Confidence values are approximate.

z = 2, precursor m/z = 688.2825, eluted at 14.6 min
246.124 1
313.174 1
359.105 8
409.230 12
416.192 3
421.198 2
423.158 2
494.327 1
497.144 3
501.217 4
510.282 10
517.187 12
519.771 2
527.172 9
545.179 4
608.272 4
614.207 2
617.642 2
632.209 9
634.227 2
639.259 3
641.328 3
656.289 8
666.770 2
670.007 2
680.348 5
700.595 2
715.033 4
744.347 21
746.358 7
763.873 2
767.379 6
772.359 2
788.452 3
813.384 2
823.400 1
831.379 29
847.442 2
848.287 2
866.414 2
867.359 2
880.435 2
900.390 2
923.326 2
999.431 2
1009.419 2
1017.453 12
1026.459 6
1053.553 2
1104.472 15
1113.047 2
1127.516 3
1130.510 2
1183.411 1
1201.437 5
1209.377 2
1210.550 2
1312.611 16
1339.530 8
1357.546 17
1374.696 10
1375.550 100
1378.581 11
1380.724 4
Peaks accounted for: y(3) = 409.230 | y(4) = 510.282 | y(6) = 744.347 | y(7) = 831.379 | y(7)++ = 416.192 | y(8) = 1017.453 | y(9) = 1104.472 | y(10)++ = 608.272 | b(3) = 359.105 | b(4) = 545.179 | b(5) = 632.209 | b(10) = 1201.437 | y(6)-CH4SO = 680.348 | y(7)-CH4SO = 767.379 | y(8)-H2O = 999.431 | b(4)-H2O = 527.172 | b(5)-H2O = 614.207 | b(10)-H2O = 1183.411 | a(4) = 517.187 | parent = 1375.550
Best hit: C[Carbamidomethyl]Q[Ammonia-loss]SWSSM[Oxidation]TPHR
Confidence: 90%
Elemental formula: C56H82N18O19S2; Share of listed intensity explained: 62%; Backbone bonds with an ion: 8 of 10; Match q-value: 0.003; Residues whose order the peaks leave open: S6-M7, P9-H10

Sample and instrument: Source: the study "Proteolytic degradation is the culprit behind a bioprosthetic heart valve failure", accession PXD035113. Organism(s): Homo sapiens. Leaflet tissue homogenised in T-PER with protease inhibitors, acetone precipitation, urea, DTT/iodoacetamide, trypsin digestion, C18 ZipTip desalting; nanoUHPLC C18 (Bruker Fifteen column), timsTOF Pro DDA-PASEF, positive mode. Digested with trypsin.